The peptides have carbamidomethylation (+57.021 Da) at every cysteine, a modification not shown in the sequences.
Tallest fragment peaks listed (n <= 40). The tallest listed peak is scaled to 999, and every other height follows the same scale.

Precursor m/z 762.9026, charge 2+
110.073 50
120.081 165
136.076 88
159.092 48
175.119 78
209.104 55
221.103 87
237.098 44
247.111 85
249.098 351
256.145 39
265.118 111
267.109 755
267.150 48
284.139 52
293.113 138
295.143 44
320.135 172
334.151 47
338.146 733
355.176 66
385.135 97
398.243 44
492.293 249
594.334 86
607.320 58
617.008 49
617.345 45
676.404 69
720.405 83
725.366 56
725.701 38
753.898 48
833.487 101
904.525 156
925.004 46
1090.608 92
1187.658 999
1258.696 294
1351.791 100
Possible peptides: {"EHAPWALLDFGLR": "high"}
Modified residues: none
Elemental formula: C72H105N19O18
Matched intensity: 79%
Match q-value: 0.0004
Neutral mass: 1523.791 Da
Fragment ions: y10 1187.658; b2 267.109; b3 338.146; b2-H2O 249.098; y11 1258.696; y4 492.293; b3-H2O 320.135; Imm-F 120.081; y8 904.525; y7 833.487; y9 1090.608; y10++ 594.334; y6 720.405; y1 175.119; int APW 355.176; y5 607.320; int HA 209.104; int PW 284.139; Imm-H 110.073; parent-H2O++ 753.898; Imm-W 159.092; int PW-CO 256.145

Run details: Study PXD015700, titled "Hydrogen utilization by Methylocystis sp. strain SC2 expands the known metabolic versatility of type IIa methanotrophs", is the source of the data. The sample was sourced from Methylocystis hydrogenophila. Sample conditions: strain: SC2; material: cells. Cleaved with trypsin. Which instrument? Q Exactive.